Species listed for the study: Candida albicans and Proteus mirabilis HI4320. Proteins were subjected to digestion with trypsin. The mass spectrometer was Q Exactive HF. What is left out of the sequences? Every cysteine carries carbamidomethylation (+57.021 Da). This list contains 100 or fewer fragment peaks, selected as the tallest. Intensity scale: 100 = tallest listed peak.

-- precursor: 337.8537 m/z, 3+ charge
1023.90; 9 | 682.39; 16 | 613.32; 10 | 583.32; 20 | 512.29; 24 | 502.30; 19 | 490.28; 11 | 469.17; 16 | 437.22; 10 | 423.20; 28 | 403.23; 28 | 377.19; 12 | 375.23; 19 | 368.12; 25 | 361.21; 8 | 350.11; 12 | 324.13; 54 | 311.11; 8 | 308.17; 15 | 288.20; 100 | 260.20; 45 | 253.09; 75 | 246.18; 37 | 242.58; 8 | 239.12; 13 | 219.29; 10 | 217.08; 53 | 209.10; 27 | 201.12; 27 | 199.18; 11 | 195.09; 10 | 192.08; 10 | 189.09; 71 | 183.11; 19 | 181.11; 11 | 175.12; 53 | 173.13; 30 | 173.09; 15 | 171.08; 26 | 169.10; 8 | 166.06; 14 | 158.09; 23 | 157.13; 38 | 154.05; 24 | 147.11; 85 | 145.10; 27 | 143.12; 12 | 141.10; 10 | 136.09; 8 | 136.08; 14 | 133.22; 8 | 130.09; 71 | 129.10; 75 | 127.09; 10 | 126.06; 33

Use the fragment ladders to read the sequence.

At charge 3+, a precursor m/z of 337.8537 gives a neutral mass of 1010.539 Da.

Reading the y ions from the C-terminus, with water plus a proton (19.018) as the start:
y1 147.11: +128.09 = K
y2 260.20: +113.09 = L/I
y3 375.23: +115.03 = D
y4 512.29: +137.06 = H
y5 583.32: +71.03 = A
y6 682.39: +99.07 = V
What is left from the last y ion to MH+: 329.16 = a stretch of undetermined residues

From these steps alone: <329.16>VAHDLK. Mass does not tell L from I, so L stands for either.

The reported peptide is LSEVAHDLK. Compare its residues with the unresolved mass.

LSE accounts for the 329.16 gap (calc. 329.159).
The peptide's calculated mass is 1010.540 Da.

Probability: 99%
Interpreted peaks:
m/z 129.10: y1-H2O
m/z 130.09: y1-NH3
m/z 147.11: y1
m/z 173.13: a2
m/z 183.11: b2-H2O
m/z 201.12: b2
m/z 260.20: y2
m/z 308.17: internal VAH
m/z 324.13: internal AHD
m/z 375.23: y3
m/z 423.20: internal VAHD
m/z 437.22: internal EVAH
m/z 512.29: y4
m/z 583.32: y5
m/z 682.39: y6